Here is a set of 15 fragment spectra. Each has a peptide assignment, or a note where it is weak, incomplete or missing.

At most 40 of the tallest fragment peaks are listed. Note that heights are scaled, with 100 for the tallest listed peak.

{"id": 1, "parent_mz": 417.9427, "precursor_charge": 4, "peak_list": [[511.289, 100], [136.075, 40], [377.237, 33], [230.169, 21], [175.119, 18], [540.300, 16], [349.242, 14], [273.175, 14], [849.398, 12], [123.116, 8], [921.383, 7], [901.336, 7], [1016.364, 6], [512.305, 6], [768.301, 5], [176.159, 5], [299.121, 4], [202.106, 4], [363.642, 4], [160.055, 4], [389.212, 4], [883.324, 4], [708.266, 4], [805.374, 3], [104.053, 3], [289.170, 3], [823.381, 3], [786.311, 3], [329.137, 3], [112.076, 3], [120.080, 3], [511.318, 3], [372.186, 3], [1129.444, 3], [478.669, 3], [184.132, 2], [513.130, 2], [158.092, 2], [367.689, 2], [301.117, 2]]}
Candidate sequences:
1. [TMT6plex]-FYLDDEMVDVR with a calcium ion in place of two protons (+37.947 Da); the site is not settled, probability 90%
Measured neutral mass: 1667.742 Da
Ion assignments:
| m/z | ion |
|---|---|
| 104.053 | imm. M |
| 120.080 | imm. F |
| 136.075 | imm. Y |
| 158.092 | y1-NH3 |
| 175.119 | y1 |
| 230.169 | cleaved tag |
| 349.242 | a1 |
| 372.186 | y3-NH3 |
| 377.237 | b1 |
| 389.212 | y3 |
| 512.305 | a2 |
| 513.130 | DE[Cation:Ca]MV internal |
| 540.300 | b2 |
| 768.301 | y6-H2O |
| 786.311 | y6 |
| 883.324 | y7-H2O |
| 901.336 | y7 |
| 1016.364 | y8 |
| 1129.444 | y9 |

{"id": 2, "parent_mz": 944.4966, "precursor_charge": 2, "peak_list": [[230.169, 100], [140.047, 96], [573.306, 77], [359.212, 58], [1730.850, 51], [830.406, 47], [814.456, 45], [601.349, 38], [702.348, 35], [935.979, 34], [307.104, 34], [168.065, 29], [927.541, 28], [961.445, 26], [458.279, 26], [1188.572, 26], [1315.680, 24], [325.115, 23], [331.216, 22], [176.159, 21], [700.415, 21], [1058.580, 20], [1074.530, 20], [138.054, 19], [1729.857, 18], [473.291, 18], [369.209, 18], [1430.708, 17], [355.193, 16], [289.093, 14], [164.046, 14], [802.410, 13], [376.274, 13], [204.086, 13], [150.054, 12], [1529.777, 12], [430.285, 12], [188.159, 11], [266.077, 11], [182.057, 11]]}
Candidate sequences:
1. [TMT6plex]-EVDEQMLNVQN[Ammonia-loss]K[TMT6plex], probability 75%
Measured neutral mass: 1886.979 Da
Ion assignments:
| m/z | ion |
|---|---|
| 230.169 | cleaved tag |
| 331.216 | a1 |
| 359.212 | b1 |
| 376.274 | y1 |
| 430.285 | a2 |
| 458.279 | b2 |
| 473.291 | y2 |
| 573.306 | b3 |
| 601.349 | y3 |
| 700.415 | y4 |
| 702.348 | b4 |
| 802.410 | a5 |
| 814.456 | y5 |
| 830.406 | b5 |
| 927.541 | y6 |
| 935.979 | p-NH3++ |
| 961.445 | b6 |
| 1058.580 | y7 |
| 1074.530 | b7 |
| 1188.572 | b8 |
| 1315.680 | y9 |
| 1430.708 | y10 |
| 1529.777 | y11 |

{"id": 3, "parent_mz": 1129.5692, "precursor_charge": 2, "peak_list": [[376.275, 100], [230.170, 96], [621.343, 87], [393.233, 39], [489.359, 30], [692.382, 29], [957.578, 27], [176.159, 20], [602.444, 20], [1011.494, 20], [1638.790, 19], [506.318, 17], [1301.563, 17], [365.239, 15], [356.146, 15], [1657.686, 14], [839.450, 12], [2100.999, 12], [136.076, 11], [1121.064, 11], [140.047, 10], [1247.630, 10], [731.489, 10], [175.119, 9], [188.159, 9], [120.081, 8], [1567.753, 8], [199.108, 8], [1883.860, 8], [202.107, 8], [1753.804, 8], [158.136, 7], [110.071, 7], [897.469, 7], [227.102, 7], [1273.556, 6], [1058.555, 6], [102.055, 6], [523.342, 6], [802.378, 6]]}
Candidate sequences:
1. [TMT6plex]-YLDAFGDC[Carbamidomethyl]EPEELIK[TMT6plex] picked at isotope +1, probability 90%
Modifications: a TMT 6/10/11-plex tag on the N-terminus, carbamidomethylation on C8 and a TMT 6/10/11-plex tag on K15
Theoretical neutral mass: 2256.1390 Da
Measured neutral mass: 2257.124 Da (M+1 peak)
Ion assignments:
| m/z | ion |
|---|---|
| 102.055 | imm. E |
| 120.081 | imm. F |
| 136.076 | imm. Y |
| 199.108 | EP-CO internal |
| 227.102 | EP internal |
| 230.170 | cleaved tag |
| 356.146 | EPE internal |
| 365.239 | a1 |
| 376.275 | y1 |
| 393.233 | b1 |
| 489.359 | y2 |
| 506.318 | b2 |
| 602.444 | y3 |
| 621.343 | b3 |
| 692.382 | b4 |
| 731.489 | y4 |
| 839.450 | b5 |
| 957.578 | y6 |
| 1011.494 | b7 |

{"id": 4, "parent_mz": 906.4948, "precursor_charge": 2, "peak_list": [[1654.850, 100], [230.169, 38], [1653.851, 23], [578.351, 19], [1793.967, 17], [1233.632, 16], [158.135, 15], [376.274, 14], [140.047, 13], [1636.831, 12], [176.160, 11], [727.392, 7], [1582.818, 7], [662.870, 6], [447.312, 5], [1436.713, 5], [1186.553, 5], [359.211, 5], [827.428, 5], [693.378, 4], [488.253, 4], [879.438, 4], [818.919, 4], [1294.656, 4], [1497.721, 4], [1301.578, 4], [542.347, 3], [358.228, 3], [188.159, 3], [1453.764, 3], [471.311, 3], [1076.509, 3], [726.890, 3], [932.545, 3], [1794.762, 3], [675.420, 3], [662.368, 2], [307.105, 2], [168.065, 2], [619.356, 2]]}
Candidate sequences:
1. [TMT6plex]-EESK[TMT6plex]GEDMAK[TMT6plex] picked at isotope +1, probability 99%
Modifications: a TMT 6/10/11-plex tag on the N-terminus, a TMT 6/10/11-plex tag on K4 and a TMT 6/10/11-plex tag on K10
Theoretical neutral mass: 1809.9751 Da
Measured neutral mass: 1810.975 Da (M+1 peak)
Ion assignments:
| m/z | ion |
|---|---|
| 230.169 | cleaved tag |
| 359.211 | b1 |
| 376.274 | y1 |
| 447.312 | y2 |
| 488.253 | b2 |
| 578.351 | y3 |
| 662.368 | y8++ |
| 662.870 | y8++ iso1 |
| 693.378 | y4 |
| 726.890 | y9++ |
| 727.392 | y9++ iso1 |
| 879.438 | y6 |
| 932.545 | b4 |
| 1233.632 | b7 |

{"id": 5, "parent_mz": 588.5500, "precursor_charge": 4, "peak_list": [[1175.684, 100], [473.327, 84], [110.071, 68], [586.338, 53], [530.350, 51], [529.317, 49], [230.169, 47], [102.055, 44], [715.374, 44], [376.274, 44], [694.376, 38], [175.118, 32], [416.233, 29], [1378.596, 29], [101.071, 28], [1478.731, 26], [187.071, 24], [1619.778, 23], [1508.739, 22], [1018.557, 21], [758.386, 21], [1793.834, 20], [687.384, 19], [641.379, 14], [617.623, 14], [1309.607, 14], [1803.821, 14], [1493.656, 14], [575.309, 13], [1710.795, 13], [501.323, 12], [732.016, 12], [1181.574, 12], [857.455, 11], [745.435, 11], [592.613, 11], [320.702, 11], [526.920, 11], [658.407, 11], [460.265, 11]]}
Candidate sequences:
1. [TMT6plex]-DGLENVHGEEVM[Oxidation]VPHWVR picked at isotope +3, probability 70%
Measured neutral mass: 2350.171 Da (M+3 peak)
Ion assignments:
| m/z | ion |
|---|---|
| 102.055 | imm. E |
| 110.071 | imm. H |
| 175.118 | y1 |
| 230.169 | cleaved tag |
| 460.265 | y3 |
| 694.376 | y5 |
| 758.386 | b5 |
| 857.455 | b6 |
| 1309.607 | b10 |

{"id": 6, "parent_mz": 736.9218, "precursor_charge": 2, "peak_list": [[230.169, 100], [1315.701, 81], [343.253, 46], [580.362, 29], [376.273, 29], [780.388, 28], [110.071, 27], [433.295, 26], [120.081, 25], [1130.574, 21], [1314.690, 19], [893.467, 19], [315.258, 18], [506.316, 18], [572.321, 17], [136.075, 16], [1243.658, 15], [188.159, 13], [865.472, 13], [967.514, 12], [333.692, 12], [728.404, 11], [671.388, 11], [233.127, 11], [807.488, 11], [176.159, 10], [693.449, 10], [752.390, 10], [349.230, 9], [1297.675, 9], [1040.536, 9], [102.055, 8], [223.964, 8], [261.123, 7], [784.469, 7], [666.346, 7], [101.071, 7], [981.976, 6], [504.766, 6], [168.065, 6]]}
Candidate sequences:
1. [TMT6plex]-LYC[Carbamidomethyl]NIFGK[TMT6plex], probability 99%
Modifications: a TMT 6/10/11-plex tag on the N-terminus, carbamidomethylation on C3 and a TMT 6/10/11-plex tag on K8
Theoretical neutral mass: 1471.8263 Da
Precursor mass error: +1.9 ppm
Measured neutral mass: 1471.829 Da
Cleavage: one end was not made by the enzyme
Ion assignments:
| m/z | ion |
|---|---|
| 120.081 | imm. F |
| 136.075 | imm. Y |
| 230.169 | cleaved tag |
| 315.258 | a1 |
| 343.253 | b1 |
| 376.273 | y1 |
| 433.295 | y2 |
| 506.316 | b2 |
| 580.362 | y3 |
| 666.346 | b3 |
| 693.449 | y4 |
| 728.404 | p-NH3++ |
| 752.390 | a4 |
| 780.388 | b4 |
| 807.488 | y5 |
| 865.472 | a5 |
| 893.467 | b5 |
| 967.514 | y6 |
| 1040.536 | b6 |
| 1130.574 | y7 |

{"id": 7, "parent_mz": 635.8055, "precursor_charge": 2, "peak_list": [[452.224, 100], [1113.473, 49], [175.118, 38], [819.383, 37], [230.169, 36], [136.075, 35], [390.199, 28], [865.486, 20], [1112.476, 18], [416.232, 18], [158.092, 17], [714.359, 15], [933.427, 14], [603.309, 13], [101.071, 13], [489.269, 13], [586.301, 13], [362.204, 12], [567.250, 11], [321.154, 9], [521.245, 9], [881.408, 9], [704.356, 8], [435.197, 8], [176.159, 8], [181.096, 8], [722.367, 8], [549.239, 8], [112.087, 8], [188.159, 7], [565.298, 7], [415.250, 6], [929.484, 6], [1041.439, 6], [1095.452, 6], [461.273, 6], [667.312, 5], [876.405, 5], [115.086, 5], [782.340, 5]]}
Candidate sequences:
1. [TMT6plex]-C[Carbamidomethyl]VNTN[Deamidated]GGYR, probability 99%
Modifications: a TMT 6/10/11-plex tag on the N-terminus, carbamidomethylation on C1 and deamidation on N5
Theoretical neutral mass: 1269.5975 Da
Precursor mass error: -0.8 ppm
Measured neutral mass: 1269.596 Da
Ion assignments:
| m/z | ion |
|---|---|
| 112.087 | imm. R-NH3 |
| 136.075 | imm. Y |
| 158.092 | y1-NH3 |
| 175.118 | y1 |
| 230.169 | cleaved tag |
| 321.154 | y2-NH3 |
| 362.204 | a1 |
| 390.199 | b1 |
| 435.197 | y4-NH3 |
| 452.224 | y4 |
| 461.273 | a2 |
| 489.269 | b2 |
| 567.250 | y5 |
| 603.309 | b3 |
| 704.356 | b4 |
| 782.340 | y7 |
| 819.383 | b5 |
| 876.405 | b6 |
| 881.408 | y8 |
| 933.427 | b7 |

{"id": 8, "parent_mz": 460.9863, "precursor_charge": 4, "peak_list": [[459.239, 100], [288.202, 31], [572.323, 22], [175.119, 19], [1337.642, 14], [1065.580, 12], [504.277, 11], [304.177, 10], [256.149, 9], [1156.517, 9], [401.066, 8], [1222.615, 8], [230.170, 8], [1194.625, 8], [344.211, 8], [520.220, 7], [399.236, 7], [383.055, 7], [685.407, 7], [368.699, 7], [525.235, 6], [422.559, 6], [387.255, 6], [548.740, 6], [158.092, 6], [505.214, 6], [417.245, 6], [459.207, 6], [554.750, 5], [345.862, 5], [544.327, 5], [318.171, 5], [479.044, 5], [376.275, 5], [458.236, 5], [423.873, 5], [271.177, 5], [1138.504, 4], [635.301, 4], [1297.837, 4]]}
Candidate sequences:
1. [TMT6plex]-NDLLVASLEDSEIR + a calcium ion in place of two protons (+37.947 Da) (site open), probability 90%
Measured neutral mass: 1839.916 Da
Ion assignments:
| m/z | ion |
|---|---|
| 158.092 | y1-NH3 |
| 175.119 | y1 |
| 230.170 | cleaved tag |
| 271.177 | y2-NH3 |
| 288.202 | y2 |
| 344.211 | b1 |
| 399.236 | y3-H2O |
| 417.245 | y3 |
| 459.239 | b2 |
| 504.277 | y4 |
| 520.220 | y9-H2O++ |
| 544.327 | a3 |
| 572.323 | b3 |
| 635.301 | y11++ |
| 685.407 | b4 |
| 1138.504 | y10-H2O |
| 1156.517 | y10 |
| 1194.625 | a9 |
| 1222.615 | b9 |
| 1337.642 | b10 |

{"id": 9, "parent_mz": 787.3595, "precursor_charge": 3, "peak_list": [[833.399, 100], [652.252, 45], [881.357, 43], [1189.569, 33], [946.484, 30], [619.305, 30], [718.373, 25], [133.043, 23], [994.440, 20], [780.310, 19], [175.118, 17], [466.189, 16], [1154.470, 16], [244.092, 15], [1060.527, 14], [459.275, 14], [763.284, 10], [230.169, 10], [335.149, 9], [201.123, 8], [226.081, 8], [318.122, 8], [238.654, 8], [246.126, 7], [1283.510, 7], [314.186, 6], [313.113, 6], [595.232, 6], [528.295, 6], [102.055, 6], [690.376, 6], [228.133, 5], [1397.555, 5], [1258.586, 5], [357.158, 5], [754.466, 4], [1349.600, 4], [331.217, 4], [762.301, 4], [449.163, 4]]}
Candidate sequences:
1. [TMT6plex]-TQC[Carbamidomethyl]VDINEC[Carbamidomethyl]LTQGEM[Oxidation]C[Carbamidomethyl]R picked at isotope +1, probability 90%
Modifications: a TMT 6/10/11-plex tag on the N-terminus, carbamidomethylation on C3, carbamidomethylation on C9, oxidation on M15 and carbamidomethylation on C16
Theoretical neutral mass: 2358.0275 Da
Measured neutral mass: 2359.057 Da (M+1 peak)
Ion assignments:
| m/z | ion |
|---|---|
| 102.055 | imm. E |
| 133.043 | imm. C(cam) |
| 175.118 | y1 |
| 226.081 | NE-H2O internal |
| 228.133 | IN internal |
| 230.169 | cleaved tag |
| 244.092 | NE internal |
| 318.122 | y2-NH3 |
| 331.217 | b1 |
| 335.149 | y2 |
| 459.275 | b2 |
| 619.305 | b3 |
| 690.376 | a4 |
| 718.373 | b4 |
| 833.399 | b5 |
| 946.484 | b6 |
| 1060.527 | b7 |
| 1189.569 | b8 |
| 1349.600 | b9 |

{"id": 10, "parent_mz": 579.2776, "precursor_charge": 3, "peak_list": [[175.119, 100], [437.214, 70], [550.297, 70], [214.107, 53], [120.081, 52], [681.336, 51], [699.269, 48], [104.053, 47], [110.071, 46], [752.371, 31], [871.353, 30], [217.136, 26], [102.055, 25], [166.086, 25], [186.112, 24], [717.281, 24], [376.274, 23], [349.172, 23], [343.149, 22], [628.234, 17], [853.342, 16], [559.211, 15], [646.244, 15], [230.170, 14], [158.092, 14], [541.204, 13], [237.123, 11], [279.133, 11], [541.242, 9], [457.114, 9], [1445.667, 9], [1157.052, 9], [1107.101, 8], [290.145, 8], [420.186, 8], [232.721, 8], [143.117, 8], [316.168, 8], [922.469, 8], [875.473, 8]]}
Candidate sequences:
1. EEYHSAPGLAMLFDR, probability 99%
Modifications: none
Theoretical neutral mass: 1734.8036 Da
Precursor mass error: +4.3 ppm
Measured neutral mass: 1734.811 Da
Ion assignments:
| m/z | ion |
|---|---|
| 102.055 | a1 |
| 104.053 | imm. M |
| 110.071 | imm. H |
| 120.081 | imm. F |
| 158.092 | y1-NH3 |
| 175.119 | y1 |
| 290.145 | y2 |
| 316.168 | LAM internal |
| 420.186 | y3-NH3 |
| 437.214 | y3 |
| 541.204 | b4-H2O |
| 550.297 | y4 |
| 559.211 | b4 |
| 628.234 | b5-H2O |
| 646.244 | b5 |
| 681.336 | y5 |
| 699.269 | b6-H2O |
| 717.281 | b6 |
| 752.371 | y6 |
| 853.342 | b8-H2O |
| 871.353 | b8 |
| 922.469 | y8 |

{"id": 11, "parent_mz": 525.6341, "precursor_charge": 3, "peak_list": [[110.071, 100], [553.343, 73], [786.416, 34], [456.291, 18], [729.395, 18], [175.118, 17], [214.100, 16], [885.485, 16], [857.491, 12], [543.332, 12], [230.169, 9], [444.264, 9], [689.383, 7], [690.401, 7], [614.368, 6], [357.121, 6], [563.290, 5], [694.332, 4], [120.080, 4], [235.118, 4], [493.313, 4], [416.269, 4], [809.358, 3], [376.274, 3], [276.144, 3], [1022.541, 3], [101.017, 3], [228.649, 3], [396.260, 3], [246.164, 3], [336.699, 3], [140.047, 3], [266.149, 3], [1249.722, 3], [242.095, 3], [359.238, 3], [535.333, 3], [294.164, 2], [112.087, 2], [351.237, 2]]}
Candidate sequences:
1. [TMT6plex]-DVVAN[Deamidated]GVHPPAIR, probability 99%
Modifications: a TMT 6/10/11-plex tag on the N-terminus and deamidation on N5
Theoretical neutral mass: 1573.8779 Da
Precursor mass error: +1.6 ppm
Measured neutral mass: 1573.880 Da
Ion assignments:
| m/z | ion |
|---|---|
| 110.071 | imm. H |
| 112.087 | imm. R-NH3 |
| 175.118 | y1 |
| 228.649 | y4++ |
| 230.169 | cleaved tag |
| 235.118 | HP internal |
| 266.149 | PPA internal |
| 359.238 | y3 |
| 416.269 | a2 |
| 444.264 | b2 |
| 456.291 | y4 |
| 543.332 | b3 |
| 553.343 | y5 |
| 614.368 | b4 |
| 690.401 | y6 |
| 729.395 | b5 |
| 786.416 | b6 |
| 857.491 | a7 |
| 885.485 | b7 |
| 1022.541 | b8 |

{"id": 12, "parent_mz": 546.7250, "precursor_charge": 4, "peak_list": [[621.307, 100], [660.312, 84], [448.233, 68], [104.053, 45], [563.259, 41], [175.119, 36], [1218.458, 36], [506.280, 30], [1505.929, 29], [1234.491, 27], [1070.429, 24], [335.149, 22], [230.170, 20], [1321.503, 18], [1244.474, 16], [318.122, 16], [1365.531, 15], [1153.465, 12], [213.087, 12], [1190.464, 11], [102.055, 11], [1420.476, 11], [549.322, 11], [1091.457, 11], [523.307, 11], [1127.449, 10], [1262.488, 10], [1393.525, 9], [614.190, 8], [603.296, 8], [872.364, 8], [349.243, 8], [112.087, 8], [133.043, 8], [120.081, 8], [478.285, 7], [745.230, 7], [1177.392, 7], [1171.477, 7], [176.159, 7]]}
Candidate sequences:
1. [TMT6plex]-FEDVNEC[Carbamidomethyl]TMMPDLC[Carbamidomethyl]R with a calcium ion in place of two protons (+37.947 Da); the site is not settled, probability 90%
Measured neutral mass: 2182.871 Da
Ion assignments:
| m/z | ion |
|---|---|
| 102.055 | imm. E |
| 104.053 | imm. M |
| 112.087 | imm. R-NH3 |
| 120.081 | imm. F |
| 133.043 | imm. C(cam) |
| 175.119 | y1 |
| 213.087 | PD internal |
| 230.170 | cleaved tag |
| 318.122 | y2-NH3 |
| 335.149 | y2 |
| 349.243 | a1 |
| 448.233 | y3 |
| 478.285 | a2 |
| 506.280 | b2 |
| 563.259 | y4 |
| 603.296 | b3-H2O |
| 621.307 | b3 |
| 660.312 | y5 |
| 1234.491 | a8 |
| 1244.474 | b8-H2O |
| 1262.488 | b8 |
| 1365.531 | a9 |
| 1393.525 | b9 |

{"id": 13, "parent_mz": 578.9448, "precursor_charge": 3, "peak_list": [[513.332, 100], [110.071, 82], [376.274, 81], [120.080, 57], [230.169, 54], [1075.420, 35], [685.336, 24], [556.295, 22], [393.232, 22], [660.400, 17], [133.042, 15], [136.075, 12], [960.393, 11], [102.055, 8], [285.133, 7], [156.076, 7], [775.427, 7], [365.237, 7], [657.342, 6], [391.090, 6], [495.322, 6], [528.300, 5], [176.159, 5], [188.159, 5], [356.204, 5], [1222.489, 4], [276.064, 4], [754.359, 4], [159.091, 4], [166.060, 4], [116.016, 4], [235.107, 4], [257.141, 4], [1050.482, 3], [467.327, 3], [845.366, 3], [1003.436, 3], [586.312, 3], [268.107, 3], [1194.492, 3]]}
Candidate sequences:
1. [TMT6plex]-YYQ[Deamidated]C[Carbamidomethyl]DDFHK[TMT6plex], probability 99%
Modifications: a TMT 6/10/11-plex tag on the N-terminus, deamidation on Q3, carbamidomethylation on C4 and a TMT 6/10/11-plex tag on K9
Theoretical neutral mass: 1733.8125 Da
Precursor mass error: +0.0 ppm
Measured neutral mass: 1733.813 Da
Ion assignments:
| m/z | ion |
|---|---|
| 110.071 | imm. H |
| 120.080 | imm. F |
| 133.042 | imm. C(cam) |
| 136.075 | imm. Y |
| 230.169 | cleaved tag |
| 257.141 | FH-CO internal |
| 276.064 | C[Carbamidomethyl]D internal |
| 285.133 | FH internal |
| 365.237 | a1 |
| 376.274 | y1 |
| 391.090 | C[Carbamidomethyl]DD internal |
| 393.232 | b1 |
| 495.322 | y2-H2O |
| 513.332 | y2 |
| 528.300 | a2 |
| 556.295 | b2 |
| 657.342 | a3 |
| 660.400 | y3 |
| 685.336 | b3 |
| 775.427 | y4 |
| 845.366 | b4 |
| 960.393 | b5 |
| 1050.482 | y6 |
| 1075.420 | b6 |
| 1194.492 | a7 |
| 1222.489 | b7 |

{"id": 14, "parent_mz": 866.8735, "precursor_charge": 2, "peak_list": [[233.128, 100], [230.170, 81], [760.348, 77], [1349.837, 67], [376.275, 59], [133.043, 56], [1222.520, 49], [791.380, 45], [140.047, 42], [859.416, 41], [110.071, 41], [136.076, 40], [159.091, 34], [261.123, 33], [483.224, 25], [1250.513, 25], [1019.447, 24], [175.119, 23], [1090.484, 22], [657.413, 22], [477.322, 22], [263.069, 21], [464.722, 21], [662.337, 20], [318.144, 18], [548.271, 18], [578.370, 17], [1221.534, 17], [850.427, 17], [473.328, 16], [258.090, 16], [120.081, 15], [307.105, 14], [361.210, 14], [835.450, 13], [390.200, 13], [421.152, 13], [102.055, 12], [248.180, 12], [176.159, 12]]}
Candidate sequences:
1. [TMT6plex]-C[Carbamidomethyl]TGPDVC[Carbamidomethyl]AC[Carbamidomethyl]PYGF, probability 99%
Modifications: a TMT 6/10/11-plex tag on the N-terminus, carbamidomethylation on C1, carbamidomethylation on C7 and carbamidomethylation on C9
Theoretical neutral mass: 1731.7258 Da
Precursor mass error: +3.8 ppm
Measured neutral mass: 1731.732 Da
Cleavage: one end was not made by the enzyme
Ion assignments:
| m/z | ion |
|---|---|
| 120.081 | imm. F |
| 133.043 | imm. C(cam) |
| 136.076 | imm. Y |
| 230.170 | cleaved tag |
| 318.144 | PYG internal |
| 390.200 | b1 |
| 421.152 | C[Carbamidomethyl]PY internal |
| 483.224 | y4 |
| 548.271 | b3 |
| 760.348 | b5 |
| 859.416 | b6 |
| 1019.447 | b7 |
| 1090.484 | b8 |
| 1222.520 | a9 |
| 1250.513 | b9 |

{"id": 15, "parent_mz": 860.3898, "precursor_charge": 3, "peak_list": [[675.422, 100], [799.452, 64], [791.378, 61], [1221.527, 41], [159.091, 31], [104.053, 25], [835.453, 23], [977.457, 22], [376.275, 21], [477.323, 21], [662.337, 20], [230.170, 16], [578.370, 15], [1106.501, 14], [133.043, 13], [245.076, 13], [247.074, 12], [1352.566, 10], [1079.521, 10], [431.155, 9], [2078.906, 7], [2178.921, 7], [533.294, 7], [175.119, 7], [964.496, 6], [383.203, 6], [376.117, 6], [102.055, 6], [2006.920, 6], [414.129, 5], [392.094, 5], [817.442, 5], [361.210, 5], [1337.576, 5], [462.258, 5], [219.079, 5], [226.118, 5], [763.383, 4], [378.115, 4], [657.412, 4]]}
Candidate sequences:
1. [TMT6plex]-MTAEEWEDMM[Oxidation]DEC[Carbamidomethyl]PTTK[TMT6plex] picked at isotope +1, probability 85%
2. [TMT6plex]-MTAEEWEDM[Oxidation]MDEC[Carbamidomethyl]PTTK[TMT6plex] picked at isotope +1, probability 5%
Modifications: a TMT 6/10/11-plex tag on the N-terminus, oxidation on M10, carbamidomethylation on C13 and a TMT 6/10/11-plex tag on K17
Theoretical neutral mass: 2577.1149 Da
Measured neutral mass: 2578.148 Da (M+1 peak)
Ion assignments (top candidate):
| m/z | ion |
|---|---|
| 102.055 | imm. E |
| 104.053 | imm. M |
| 133.043 | imm. C(cam) |
| 159.091 | imm. W |
| 219.079 | DM-CO internal |
| 230.170 | cleaved tag |
| 245.076 | ED internal |
| 247.074 | DM internal |
| 361.210 | b1 |
| 376.117 | EDM internal |
| 376.275 | y1 |
| 431.155 | WED internal |
| 462.258 | b2 |
| 477.323 | y2 |
| 533.294 | b3 |
| 578.370 | y3 |
| 657.412 | y4-H2O |
| 662.337 | b4 |
| 675.422 | y4 |
| 763.383 | a5 |
| 791.378 | b5 |
| 817.442 | y5-H2O |
| 835.453 | y5 |
| 964.496 | y6 |
| 977.457 | b6 |
| 1079.521 | y7 |
| 1106.501 | b7 |
| 1221.527 | b8 |
| 1352.566 | b9 |

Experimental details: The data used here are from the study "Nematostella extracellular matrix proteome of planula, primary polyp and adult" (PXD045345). The origin of the sample is Nematostella vectensis. Protease for the digest: trypsin. The data come from Q Exactive.